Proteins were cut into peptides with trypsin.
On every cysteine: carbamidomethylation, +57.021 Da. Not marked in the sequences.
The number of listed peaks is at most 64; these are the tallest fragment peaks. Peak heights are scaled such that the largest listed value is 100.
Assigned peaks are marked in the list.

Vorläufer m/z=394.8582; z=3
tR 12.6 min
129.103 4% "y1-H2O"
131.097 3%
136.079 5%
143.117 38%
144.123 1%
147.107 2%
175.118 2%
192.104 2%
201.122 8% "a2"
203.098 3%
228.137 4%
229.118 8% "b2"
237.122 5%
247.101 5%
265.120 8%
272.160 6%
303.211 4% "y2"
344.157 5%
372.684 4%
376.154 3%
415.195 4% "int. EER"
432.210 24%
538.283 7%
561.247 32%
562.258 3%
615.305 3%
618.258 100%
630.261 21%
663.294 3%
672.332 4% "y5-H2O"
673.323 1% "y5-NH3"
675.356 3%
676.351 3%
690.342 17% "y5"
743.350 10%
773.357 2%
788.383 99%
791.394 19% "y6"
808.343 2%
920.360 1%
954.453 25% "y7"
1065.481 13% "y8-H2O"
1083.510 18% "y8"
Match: VEYTEEERK
Certainty: 0.99
Modifications: none; Formula: C50H79N13O20; Calculated mass: 1181.5564 Da; Precursor mass error: -3.1 ppm; Order taken from the database: R8-K9